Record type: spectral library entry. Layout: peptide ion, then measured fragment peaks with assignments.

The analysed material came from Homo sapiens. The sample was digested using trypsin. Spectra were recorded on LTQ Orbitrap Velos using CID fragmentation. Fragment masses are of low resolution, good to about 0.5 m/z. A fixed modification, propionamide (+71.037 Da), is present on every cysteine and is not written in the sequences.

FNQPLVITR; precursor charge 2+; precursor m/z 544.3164
245.2   113 [b2-NH3]
262.1   301 [b2]
276.3   141 [y2]
372.3   113 [b3-H2O or y3-NH3]
373.2   111
389.3   262 [y3]
390.2   400 [b3]
391.2   150 [b3 iso1]
405.0   342
414.0   183 [y7++]
470.9   103 [y8++]
487.4   88 [b4]
488.6   202 [y4]
494.6   89
500.5   86
505.3   92
506.2   137
509.1   115
512.2   98
516.4   97
517.3   226
524.0   94
525.8   94
526.4   431
527.3   350
528.2   98
530.1   107
531.2   100
532.0   159
533.7   103
535.2   447 [precursor-H2O++]
536.2   430
683.1   237
685.8   98
698.6   1000 [y6]
699.6   536
715.4   127
812.5   143 [b7]
826.7   271 [y7]
827.7   120 [y7 iso1]
Chance of being right: 99%

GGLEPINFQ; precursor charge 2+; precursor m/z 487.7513
228.0   154 [b3]
243.1   81
245.2   85
288.4   54
294.1   201 [y2]
329.2   129
356.3   132
357.2   690 [b4]
358.3   117 [b4 iso1]
374.4   73
401.2   64
401.8   94
402.9   56
408.1   126 [y3]
420.3   56
424.9   125
429.2   56
430.7   126
439.4   141
442.2   62
443.2   63
444.3   66
452.3   53
459.3   114
467.5   56
469.1   179
470.4   287
472.8   84
474.9   62
475.8   70
478.1   167
478.8   225 [precursor-H2O++]
479.6   72
567.5   118 [b6]
592.7   58
618.4   1000 [y5]
619.4   207 [y5 iso1]
623.3   76
636.1   55
681.5   120 [b7]
Chance of being right: 95%